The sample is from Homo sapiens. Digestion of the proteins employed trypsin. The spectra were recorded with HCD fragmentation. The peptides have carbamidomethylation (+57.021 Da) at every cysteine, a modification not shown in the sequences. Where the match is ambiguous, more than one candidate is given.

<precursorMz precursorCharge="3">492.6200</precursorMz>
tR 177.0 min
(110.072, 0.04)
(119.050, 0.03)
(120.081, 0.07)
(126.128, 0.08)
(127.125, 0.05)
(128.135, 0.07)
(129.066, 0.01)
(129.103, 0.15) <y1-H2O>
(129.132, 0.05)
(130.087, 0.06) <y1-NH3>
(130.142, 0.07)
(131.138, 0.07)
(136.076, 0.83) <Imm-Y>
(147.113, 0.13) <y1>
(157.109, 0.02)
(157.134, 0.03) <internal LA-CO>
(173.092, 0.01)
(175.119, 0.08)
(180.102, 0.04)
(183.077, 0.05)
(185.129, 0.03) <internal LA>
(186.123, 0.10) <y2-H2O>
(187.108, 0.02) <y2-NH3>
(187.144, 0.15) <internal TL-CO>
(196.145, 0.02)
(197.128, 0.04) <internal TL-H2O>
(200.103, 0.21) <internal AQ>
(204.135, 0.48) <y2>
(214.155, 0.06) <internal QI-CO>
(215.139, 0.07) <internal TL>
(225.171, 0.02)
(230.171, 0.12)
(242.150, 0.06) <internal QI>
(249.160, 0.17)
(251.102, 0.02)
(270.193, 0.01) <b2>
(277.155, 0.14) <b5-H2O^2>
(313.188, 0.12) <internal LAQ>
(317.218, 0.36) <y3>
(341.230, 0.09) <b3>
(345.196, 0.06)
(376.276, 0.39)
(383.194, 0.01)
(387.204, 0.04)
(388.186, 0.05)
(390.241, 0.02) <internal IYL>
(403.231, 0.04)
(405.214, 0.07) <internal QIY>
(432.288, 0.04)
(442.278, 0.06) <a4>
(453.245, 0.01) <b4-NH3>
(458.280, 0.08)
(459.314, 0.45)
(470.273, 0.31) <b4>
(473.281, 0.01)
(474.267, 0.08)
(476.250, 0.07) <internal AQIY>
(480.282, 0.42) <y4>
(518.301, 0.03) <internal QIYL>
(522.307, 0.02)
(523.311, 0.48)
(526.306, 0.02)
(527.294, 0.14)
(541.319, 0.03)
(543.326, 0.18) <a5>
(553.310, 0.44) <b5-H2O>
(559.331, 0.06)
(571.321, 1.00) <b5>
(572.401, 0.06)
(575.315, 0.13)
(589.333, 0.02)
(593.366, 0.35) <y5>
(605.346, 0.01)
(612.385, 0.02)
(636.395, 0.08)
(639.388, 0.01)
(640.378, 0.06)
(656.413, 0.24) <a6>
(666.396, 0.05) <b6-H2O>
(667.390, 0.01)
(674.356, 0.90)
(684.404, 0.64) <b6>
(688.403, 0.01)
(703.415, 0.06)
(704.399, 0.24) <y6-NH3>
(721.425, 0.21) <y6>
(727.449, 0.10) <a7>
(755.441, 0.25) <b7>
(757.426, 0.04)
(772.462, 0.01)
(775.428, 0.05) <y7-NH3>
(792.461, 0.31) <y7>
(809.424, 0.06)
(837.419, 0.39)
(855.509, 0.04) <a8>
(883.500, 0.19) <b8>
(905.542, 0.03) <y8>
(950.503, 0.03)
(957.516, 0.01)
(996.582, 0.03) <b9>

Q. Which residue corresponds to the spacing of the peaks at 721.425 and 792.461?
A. Here the gap is 71.036, a match for alanine (A) with its residue mass of 71.037.

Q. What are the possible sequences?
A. RLAETLAQIYLGK - 90%

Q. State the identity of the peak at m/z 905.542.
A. The peak at m/z 905.542 is assigned to y8, which represents the last 8 residues (LAQIYLGK), charge 1+.